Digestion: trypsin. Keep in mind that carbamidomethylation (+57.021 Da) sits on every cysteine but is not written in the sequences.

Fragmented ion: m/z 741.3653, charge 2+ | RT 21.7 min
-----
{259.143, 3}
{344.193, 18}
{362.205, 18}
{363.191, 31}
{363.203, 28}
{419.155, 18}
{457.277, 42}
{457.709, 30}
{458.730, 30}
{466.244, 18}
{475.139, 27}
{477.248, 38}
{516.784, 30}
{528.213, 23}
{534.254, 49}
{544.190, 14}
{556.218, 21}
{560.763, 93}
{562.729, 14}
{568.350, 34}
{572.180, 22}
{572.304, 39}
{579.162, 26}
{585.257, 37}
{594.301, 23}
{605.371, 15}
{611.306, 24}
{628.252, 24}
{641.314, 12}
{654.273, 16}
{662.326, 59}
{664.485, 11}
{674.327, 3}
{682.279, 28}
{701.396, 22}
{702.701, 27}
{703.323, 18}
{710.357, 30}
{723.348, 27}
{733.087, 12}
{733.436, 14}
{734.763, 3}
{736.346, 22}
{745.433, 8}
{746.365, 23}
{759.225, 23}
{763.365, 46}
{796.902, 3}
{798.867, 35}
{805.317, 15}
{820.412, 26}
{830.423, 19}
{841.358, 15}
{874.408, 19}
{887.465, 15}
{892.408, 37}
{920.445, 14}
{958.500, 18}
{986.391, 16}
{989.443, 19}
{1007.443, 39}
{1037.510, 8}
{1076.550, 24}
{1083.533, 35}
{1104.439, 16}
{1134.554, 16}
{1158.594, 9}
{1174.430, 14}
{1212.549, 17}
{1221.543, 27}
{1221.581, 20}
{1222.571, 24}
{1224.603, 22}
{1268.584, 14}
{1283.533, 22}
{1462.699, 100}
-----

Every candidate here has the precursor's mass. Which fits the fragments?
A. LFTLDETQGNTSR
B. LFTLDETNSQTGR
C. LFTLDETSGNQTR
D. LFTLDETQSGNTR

A. How many b and y ions match? 11 for A, 8 for B, 8 for C and 9 for D.

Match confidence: high
Annotated peaks:
- 363.203: y3
- 477.248: y4
- 534.254: y5
- 662.326: y6
- 763.365: y7
- 892.408: y8
- 1007.443: y9
- 560.763: y10²⁺
- 1221.581: y11
- 362.205: b3
- 820.412: b7
- 874.408: y8-H2O
- 989.443: y9-H2O
- 344.193: b3-H2O
- 457.277: b4-H2O
- 572.304: b5-H2O